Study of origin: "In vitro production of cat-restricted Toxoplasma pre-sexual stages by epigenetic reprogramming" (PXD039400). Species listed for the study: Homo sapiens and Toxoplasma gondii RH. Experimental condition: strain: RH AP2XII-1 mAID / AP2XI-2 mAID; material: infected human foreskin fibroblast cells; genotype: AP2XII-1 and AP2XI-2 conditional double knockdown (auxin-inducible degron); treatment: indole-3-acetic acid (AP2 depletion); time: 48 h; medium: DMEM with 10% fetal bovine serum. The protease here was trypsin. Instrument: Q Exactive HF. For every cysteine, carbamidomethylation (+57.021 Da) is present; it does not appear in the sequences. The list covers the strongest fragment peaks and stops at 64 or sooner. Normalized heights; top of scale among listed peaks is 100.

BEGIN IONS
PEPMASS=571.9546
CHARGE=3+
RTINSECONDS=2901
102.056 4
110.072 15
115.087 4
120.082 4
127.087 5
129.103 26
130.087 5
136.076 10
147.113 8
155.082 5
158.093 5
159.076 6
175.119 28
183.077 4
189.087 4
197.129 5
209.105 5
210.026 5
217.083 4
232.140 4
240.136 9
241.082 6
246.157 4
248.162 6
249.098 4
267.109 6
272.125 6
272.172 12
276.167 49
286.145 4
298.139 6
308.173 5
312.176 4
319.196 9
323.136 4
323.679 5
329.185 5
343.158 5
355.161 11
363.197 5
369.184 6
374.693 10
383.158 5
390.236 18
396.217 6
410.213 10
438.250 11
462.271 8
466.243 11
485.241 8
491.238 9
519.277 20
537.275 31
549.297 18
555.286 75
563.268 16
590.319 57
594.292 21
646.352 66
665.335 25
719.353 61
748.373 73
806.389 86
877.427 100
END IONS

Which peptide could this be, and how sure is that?
  ASVAHAQTAASEAEAATK, firm, 99%

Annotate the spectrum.
147.113 is y1, 248.162 is y2, 319.196 is y3, 390.236 is y4, 519.277 is y5, 590.319 is y6, 719.353 is y7, 806.389 is y8, 877.427 is y9, 159.076 is b2, 329.185 is b4, 466.243 is b5, 537.275 is b6, 665.335 is b7, 129.103 is y1-H2O, 130.087 is y1-NH3, 240.136 is b3-H2O, 748.373 is b8-H2O, 374.693 is b8-H2O(2+), 410.213 is b9-H2O(2+), 438.250 is a5, 189.087 is internal SE-CO, 209.105 is internal AH, 217.083 is internal SE, 272.125 is internal AEA, 308.173 is internal VAH, 343.158 is internal AEAA, 102.056 is imm(E), 110.072 is imm(H)

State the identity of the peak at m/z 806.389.
You are looking at y8 at m/z 806.389, which corresponds to the last 8 residues (SEAEAATK), charge 1+.